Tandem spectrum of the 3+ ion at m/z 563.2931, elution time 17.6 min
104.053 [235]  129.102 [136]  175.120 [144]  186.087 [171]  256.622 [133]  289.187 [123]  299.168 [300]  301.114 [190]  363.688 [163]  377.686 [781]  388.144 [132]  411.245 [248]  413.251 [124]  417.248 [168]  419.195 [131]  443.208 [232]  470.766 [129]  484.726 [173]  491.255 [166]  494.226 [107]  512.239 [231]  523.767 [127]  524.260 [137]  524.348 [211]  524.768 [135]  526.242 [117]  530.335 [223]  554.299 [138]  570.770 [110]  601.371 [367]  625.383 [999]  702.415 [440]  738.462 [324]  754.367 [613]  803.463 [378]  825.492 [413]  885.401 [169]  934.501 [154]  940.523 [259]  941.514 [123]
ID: MRHSLEMTTAIQAAK
Assignment confidence: 99%
Elemental formula: C70H122N22O22S2
Calculated monoisotopic mass: 1686.8545 Da
Precursor mass error: +1.7 ppm
Matched intensity: 51%
Backbone bonds with an ion: 8 of 14
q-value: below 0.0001
From protein: Inositol-1-monophosphatase (Amuc_1242, B2URI2)
Taxon: Akkermansia muciniphila
Residues whose order the peaks leave open: M1-S4, L5-E6, A13-K15
Explained peaks:
104.053 [235][imm(M)]  129.102 [136][y1-H2O]  175.120 [144][none]  186.087 [171][none]  256.622 [133][b4²⁺]  289.187 [123][y3]  299.168 [300][none]  301.114 [190][none]  363.688 [163][none]  377.686 [781][b6²⁺]  388.144 [132][none]  411.245 [248][none]  413.251 [124][none]  417.248 [168][y4]  419.195 [131][none]  443.208 [232][b7²⁺]  470.766 [129][none]  484.726 [173][b8-H2O²⁺]  491.255 [166][none]  494.226 [107][b4-H2O]  512.239 [231][b4]  523.767 [127][y10-NH3²⁺]  524.260 [137][none]  524.348 [211][none]  524.768 [135][none]  526.242 [117][none]  530.335 [223][y5]  554.299 [138][none]  570.770 [110][b10-H2O²⁺]  601.371 [367][y6]  625.383 [999][none]  702.415 [440][y7]  738.462 [324][none]  754.367 [613][b6]  803.463 [378][y8]  825.492 [413][none]  885.401 [169][b7]  934.501 [154][y9]  940.523 [259][none]  941.514 [123][none]
Apparently also in the isolation window: GGADSITLHVR (2+), giving y1 175.120, b3 186.087, b4 301.114, b5 388.144, y3 411.245, y5 625.383, y6 738.462, y7 825.492, y8 940.523

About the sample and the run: Species of origin: Akkermansia muciniphila ATCC BAA-835. Recorded for this sample: strain: MucT (ATCC BAA-835); material: cells; medium: basal medium; treatment: vehicle control; time: 12 h. The proteins had been digested by trypsin. Acquisition details: instrument Orbitrap Exploris 480, fragmentation HCD.